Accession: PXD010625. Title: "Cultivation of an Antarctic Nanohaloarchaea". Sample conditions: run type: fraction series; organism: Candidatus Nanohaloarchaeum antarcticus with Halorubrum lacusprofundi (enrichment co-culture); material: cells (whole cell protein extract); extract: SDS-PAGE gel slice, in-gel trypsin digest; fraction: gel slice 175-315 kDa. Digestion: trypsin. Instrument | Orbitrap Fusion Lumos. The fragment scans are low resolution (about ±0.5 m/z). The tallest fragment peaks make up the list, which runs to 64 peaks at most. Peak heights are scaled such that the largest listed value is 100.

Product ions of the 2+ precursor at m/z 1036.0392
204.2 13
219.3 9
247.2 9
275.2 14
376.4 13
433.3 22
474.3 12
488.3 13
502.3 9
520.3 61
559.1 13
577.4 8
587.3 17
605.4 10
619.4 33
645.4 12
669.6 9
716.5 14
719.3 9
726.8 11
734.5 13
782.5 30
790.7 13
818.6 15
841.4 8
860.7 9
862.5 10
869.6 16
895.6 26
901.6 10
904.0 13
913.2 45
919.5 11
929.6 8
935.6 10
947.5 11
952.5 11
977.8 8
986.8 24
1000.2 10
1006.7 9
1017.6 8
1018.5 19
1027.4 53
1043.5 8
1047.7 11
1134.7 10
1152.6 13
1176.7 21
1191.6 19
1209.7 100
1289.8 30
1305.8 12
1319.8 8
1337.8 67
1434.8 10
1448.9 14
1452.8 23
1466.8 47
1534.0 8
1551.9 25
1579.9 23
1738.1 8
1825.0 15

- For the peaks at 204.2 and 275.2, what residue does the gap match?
  The interval measures 71.0 and matches alanine (A), residue mass 71.0.

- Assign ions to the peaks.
  204.2 -> y2, 275.2 -> y3, 376.4 -> y4, 433.3 -> y5, 520.3 -> y6, 619.4 -> y7, 782.5 -> y8, 895.6 -> y9, 1152.6 -> y11, 1209.7 -> y12, 1337.8 -> y13, 669.6 -> y13²⁺, 1466.8 -> y14, 1579.9 -> y15, 790.7 -> y15²⁺, 1738.1 -> y17, 869.6 -> y17²⁺, 1825.0 -> y18, 913.2 -> y18²⁺, 986.8 -> y19²⁺, 247.2 -> b2, 605.4 -> b6, 734.5 -> b7, 862.5 -> b8, 919.5 -> b9, 1047.7 -> b10, 1176.7 -> b11, 1289.8 -> b12, 645.4 -> b12²⁺, 1452.8 -> b13, 1551.9 -> b14, 502.3 -> y6-H2O, 1006.7 -> y10-H2O, 1134.7 -> y11-H2O, 1191.6 -> y12-H2O, 1319.8 -> y13-H2O, 1448.9 -> y14-H2O, 860.7 -> y17-H2O²⁺, 474.3 -> b5-H2O, 587.3 -> b6-H2O, 716.5 -> b7-H2O, 901.6 -> b9-H2O, 1434.8 -> b13-H2O, 219.3 -> a2, 577.4 -> a6, 1027.4 -> prec-H2O²⁺

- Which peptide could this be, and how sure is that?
  VFSGTLEKGQELYVSGTAGK
How sure: 0.99

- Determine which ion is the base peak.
  The ion at m/z 1209.7 is y12, corresponding to the last 12 residues (GQELYVSGTAGK), charge 1+.

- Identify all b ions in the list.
  b2, b6, b7, b8, b9, b10, b11, b12, b13 and b14.

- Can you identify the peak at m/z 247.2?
  Ion b2 is the peak at m/z 247.2: the first 2 residues (VF), charge 1+.